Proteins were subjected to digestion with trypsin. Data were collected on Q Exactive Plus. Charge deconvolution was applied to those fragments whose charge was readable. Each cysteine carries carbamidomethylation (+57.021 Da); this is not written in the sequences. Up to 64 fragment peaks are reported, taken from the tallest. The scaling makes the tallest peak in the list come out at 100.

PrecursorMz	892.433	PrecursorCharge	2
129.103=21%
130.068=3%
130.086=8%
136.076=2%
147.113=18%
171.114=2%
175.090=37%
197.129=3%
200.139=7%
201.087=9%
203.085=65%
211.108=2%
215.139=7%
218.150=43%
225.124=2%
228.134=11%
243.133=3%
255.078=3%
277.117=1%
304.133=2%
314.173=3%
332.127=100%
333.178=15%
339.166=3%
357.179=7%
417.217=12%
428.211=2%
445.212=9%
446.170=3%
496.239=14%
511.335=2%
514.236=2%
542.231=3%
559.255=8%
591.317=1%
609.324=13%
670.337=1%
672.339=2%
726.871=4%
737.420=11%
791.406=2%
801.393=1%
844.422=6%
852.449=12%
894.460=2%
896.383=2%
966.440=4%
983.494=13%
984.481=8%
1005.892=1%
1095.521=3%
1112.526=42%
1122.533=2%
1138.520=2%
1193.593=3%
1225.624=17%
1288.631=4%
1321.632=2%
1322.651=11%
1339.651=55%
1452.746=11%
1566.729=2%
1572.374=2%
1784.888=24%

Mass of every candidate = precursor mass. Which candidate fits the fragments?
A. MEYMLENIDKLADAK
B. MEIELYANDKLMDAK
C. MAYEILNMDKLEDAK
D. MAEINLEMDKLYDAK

Best fit: D
The counts of b and y ions that match are 4 for A, 4 for B, 8 for C and 23 for D.

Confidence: 99%
Peak assignments:
* 129.103 = y1-H2O
* 130.086 = y1-NH3
* 136.076 = immonium Y
* 147.113 = y1
* 175.090 = a2
* 200.139 = y2-H2O
* 201.087 = int(AE)
* 203.085 = b2
* 215.139 = int(EI-CO)
* 218.150 = y2
* 225.124 = int(EI-H2O)
* 228.134 = int(IN)
* 243.133 = int(EI)
* 304.133 = a3
* 314.173 = int(AEI)
* 332.127 = b3
* 333.178 = y3
* 339.166 = int(EIN-H2O)
* 357.179 = int(EIN)
* 417.217 = a4
* 428.211 = int(AEIN)
* 445.212 = b4
* 496.239 = y4
* 542.231 = b5-NH3
* 559.255 = b5
* 591.317 = y5-H2O
* 609.324 = y5
* 670.337 = y11^2
* 672.339 = b6
* 726.871 = y12^2
* 737.420 = y6
* 791.406 = y13^2
* 801.393 = b7
* 852.449 = y7
* 983.494 = y8
* 1095.521 = y9-NH3
* 1112.526 = y9
* 1225.624 = y10
* 1288.631 = b11
* 1321.632 = y11-H2O
* 1322.651 = y11-NH3
* 1339.651 = y11
* 1452.746 = y12
* 1566.729 = b13